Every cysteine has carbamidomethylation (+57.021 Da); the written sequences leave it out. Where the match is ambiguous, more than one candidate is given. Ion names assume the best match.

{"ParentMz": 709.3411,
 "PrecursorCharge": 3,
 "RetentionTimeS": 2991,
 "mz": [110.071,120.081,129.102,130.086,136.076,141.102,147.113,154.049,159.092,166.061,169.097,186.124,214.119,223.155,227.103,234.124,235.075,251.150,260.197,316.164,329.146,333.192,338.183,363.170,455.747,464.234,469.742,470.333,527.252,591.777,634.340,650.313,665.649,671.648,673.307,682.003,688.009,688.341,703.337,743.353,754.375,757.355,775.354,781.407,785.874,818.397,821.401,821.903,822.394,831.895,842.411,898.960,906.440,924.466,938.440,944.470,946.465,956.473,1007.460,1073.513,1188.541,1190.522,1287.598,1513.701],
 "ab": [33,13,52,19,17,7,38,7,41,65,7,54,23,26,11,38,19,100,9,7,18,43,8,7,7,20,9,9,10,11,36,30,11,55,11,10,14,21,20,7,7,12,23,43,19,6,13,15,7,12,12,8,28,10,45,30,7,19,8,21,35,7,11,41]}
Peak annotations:
110.07,H immonium
120.08,F immonium
129.10,y1-18
130.09,y1-17
136.08,Y immonium
147.11,y1
159.09,W immonium
223.16,a2
227.10,internal-PE
235.08,internal-SM(+15.99)
251.15,b2
316.16,y2-17
333.19,y2
338.18,b3
363.17,internal-SM(+15.99)K
464.23,y3
469.74,b8(2+)
527.25,b9(2+)
591.78,b10(2+)
634.34,y5
671.65,y16(3+)
673.31,b11(2+)
688.01,p-64(3+)
688.34,p-64(3+) iso1
703.34,p-18(3+)
757.36,y12(2+)
775.35,b13(2+)
781.41,y6
821.40,y13(2+)
821.90,y13(2+) iso1
831.90,b14(2+)
906.44,y15-64(2+)
938.44,y15(2+)
944.47,y7
1073.51,y8
1188.54,y9
1287.60,y10
1513.70,y12
Proposed peptide: IHSM(+15.99)KPEVDEYFGLMWK
Match confidence: 99%
Elemental formula: C98H144N22O27S2
Precursor error: +0.1 ppm
Backbone bonds with an ion: 15 of 16
Neutral mass: 2125.001 Da
Order not shown by the fragments: P6-E7

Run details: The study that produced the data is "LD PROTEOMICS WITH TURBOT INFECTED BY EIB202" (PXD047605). The sample analysed here came from Scophthalmus maximus. Conditions of this sample: material: liver lipid droplets; time: 48 hours post-injection; treatment: PBS injection (control). Proteolysis was carried out with trypsin. Acquired on Q Exactive HF with HCD.